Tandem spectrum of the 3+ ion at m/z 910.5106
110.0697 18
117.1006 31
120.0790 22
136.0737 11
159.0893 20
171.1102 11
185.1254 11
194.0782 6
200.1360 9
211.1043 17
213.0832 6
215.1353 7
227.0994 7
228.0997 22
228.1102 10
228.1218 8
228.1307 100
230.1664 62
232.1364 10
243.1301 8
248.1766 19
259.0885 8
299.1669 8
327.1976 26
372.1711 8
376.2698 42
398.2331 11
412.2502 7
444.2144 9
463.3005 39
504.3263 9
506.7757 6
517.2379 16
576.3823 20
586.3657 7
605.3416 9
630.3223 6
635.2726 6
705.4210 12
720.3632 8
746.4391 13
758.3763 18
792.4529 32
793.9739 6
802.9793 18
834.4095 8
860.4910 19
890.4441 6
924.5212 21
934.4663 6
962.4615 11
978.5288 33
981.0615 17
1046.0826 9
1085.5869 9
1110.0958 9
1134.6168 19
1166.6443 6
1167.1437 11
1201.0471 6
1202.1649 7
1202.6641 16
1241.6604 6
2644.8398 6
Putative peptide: VQVALEELQDLK[+229.1629]GVWSELSK[+229.1629] (0.99)
Elemental formula: C118[13C]8H207N27[15N]2O37; Calculated mass: 2728.5417 Da; Share of listed intensity explained: 67%; Backbone bonds with an ion: 16 of 19; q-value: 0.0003; Source protein: Cytoplasmic dynein 1 heavy chain 1 (Dync1h1, Q9JHU4); Organism: Mus musculus; Precursor neutral mass: 2728.510 Da; Order taken from the database: V1-Q2, G13-V14
Explained peaks: W immonium (159.0893), VA internal (171.1102), AL internal (185.1254), a2 (200.1360), b2-NH3 (211.1043), LE-CO internal (215.1353), b2 (228.1307), tag ion (230.1664), LE internal (243.1301), EE internal (259.0885), QVA internal (299.1669), b3 (327.1976), LEE internal (372.1711), y1 (376.2698), b4 (398.2331), QVAL internal (412.2502), y2 (463.3005), y3 (576.3823), DLK[+229.1629] internal (586.3657), y4 (705.4210), y9(2+) (746.4391), y5 (792.4529), y10-H2O(2+) (793.9739), y10(2+) (802.9793), y11(2+) (860.4910), y12(2+) (924.5212), y6 (978.5288), y13(2+) (981.0615), y15(2+) (1110.0958), y8 (1134.6168), y16(2+) (1166.6443), y16(2+) iso1 (1167.1437), y17(2+) (1202.1649), y17(2+) iso1 (1202.6641)

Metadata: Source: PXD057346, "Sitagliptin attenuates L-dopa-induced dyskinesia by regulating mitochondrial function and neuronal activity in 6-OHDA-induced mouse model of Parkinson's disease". The sample was taken from Mus musculus. Recorded for this sample: run type: fraction series; material: striatum; mixed conditions: vehicle + L-dopa and sitagliptin + L-dopa; fraction: fraction 09. The proteins underwent trypsin digestion. MS2 spectra: HCD, acquired on Orbitrap Exploris 240.